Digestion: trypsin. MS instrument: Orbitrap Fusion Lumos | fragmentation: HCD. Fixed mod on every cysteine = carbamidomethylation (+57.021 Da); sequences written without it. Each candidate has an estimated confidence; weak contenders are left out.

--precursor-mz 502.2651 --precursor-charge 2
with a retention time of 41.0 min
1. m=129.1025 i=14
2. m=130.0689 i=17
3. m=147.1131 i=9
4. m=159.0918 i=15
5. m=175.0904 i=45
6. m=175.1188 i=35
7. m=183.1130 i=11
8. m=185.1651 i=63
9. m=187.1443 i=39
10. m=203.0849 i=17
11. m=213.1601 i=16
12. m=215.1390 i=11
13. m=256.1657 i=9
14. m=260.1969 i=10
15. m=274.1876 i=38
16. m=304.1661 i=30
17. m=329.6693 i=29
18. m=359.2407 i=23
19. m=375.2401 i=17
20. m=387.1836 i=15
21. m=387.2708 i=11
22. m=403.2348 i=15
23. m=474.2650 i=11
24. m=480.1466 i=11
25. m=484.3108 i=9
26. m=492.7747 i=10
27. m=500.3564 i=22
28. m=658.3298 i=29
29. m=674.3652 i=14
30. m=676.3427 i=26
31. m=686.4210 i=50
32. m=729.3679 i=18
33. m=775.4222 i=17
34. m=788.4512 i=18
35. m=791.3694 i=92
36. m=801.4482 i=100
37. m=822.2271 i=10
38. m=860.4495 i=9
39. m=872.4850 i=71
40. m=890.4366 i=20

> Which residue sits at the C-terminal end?
Arginine, R.

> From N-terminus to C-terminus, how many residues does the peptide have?
Number of residues: 9.

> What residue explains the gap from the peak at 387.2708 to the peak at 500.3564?
Gap: 113.0856 | Match: leucine or isoleucine (L/I) | Residue mass: 113.0841

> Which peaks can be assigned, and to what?
175.12 is y1 +R; 274.19 is y2 +V; 387.27 is y3 +L; 500.36 is y4 +I; 686.42 is y6 +GE; 801.45 is y7 +D; 872.49 is y8 +A; 203.08 is b2 +MA; 175.09 is a2

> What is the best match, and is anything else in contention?
MADGEILVR
Match probability: 0.99